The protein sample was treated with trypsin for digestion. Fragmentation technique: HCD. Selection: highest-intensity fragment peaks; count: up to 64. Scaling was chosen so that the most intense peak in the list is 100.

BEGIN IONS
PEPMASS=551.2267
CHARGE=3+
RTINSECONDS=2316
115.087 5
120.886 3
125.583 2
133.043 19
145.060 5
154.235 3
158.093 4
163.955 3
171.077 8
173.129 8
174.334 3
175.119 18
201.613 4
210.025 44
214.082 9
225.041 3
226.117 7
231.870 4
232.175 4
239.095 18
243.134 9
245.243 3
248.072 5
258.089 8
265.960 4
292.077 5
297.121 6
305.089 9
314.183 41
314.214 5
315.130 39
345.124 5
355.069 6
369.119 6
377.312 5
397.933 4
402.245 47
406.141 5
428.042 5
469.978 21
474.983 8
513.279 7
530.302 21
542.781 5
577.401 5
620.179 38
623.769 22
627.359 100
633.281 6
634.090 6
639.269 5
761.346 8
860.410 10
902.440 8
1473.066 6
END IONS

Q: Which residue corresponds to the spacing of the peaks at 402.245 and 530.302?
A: With a residue mass of 128.059, glutamine (Q) matches the gap of 128.057.

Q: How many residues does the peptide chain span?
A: 15 amino acid residues.

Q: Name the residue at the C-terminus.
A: Arginine (R).

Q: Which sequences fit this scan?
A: SGC(+57.02)TPC(+57.02)SC(+57.02)DPQGAVR - secure, 99%

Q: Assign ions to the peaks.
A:
133.043 C(cam) immonium
145.060 b2
158.093 y1-NH3
175.119 y1
226.117 internal PQ
248.072 internal C(+57.02)S
258.089 internal PC(+57.02)
305.089 b3
314.183 y6 2+
345.124 internal PC(+57.02)S
402.245 y4
406.141 b4
513.279 y5-NH3
530.302 y5
620.179 internal PC(+57.02)SC(+57.02)D
623.769 y11 2+
627.359 y6

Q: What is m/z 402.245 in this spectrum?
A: The peak at m/z 402.245 is y4: the last 4 residues (GAVR), charge 1+.

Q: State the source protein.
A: Agrin (AGRN, O00468), residues 842 to 856.

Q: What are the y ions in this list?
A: y1, y4, y5, y6 and y11.